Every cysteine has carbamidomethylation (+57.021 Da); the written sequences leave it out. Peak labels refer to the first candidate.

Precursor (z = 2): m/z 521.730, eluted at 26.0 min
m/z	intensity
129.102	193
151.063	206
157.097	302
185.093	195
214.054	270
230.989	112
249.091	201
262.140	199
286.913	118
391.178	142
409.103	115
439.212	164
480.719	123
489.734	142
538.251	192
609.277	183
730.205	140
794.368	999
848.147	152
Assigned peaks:
129.102 y1-H2O
185.093 b2-CH4SO
249.091 b2
262.140 y2
391.178 y3
489.734 precursor-CH4SO++
538.251 y4
794.368 y7
Best match: TM(+15.99)GQAFEDK (prob. 0.99)
Modifications: oxidation on M2 | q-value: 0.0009 | From protein: Troponin C (BV898_08762, A0A1W0WPQ6) | Position in protein: 39-47 | Protein's organism: Hypsibius exemplaris | Neutral mass: 1041.445 Da | Order not shown by the fragments: T1-M2, G3-A5, D8-K9

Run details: The study's record names Ramazzottius varieornatus and Hypsibius exemplaris. Sample conditions: material: storage cells; treatment: starved 48 h. Cleavage enzyme: trypsin. How were the spectra acquired? On Orbitrap Exploris 480, using HCD.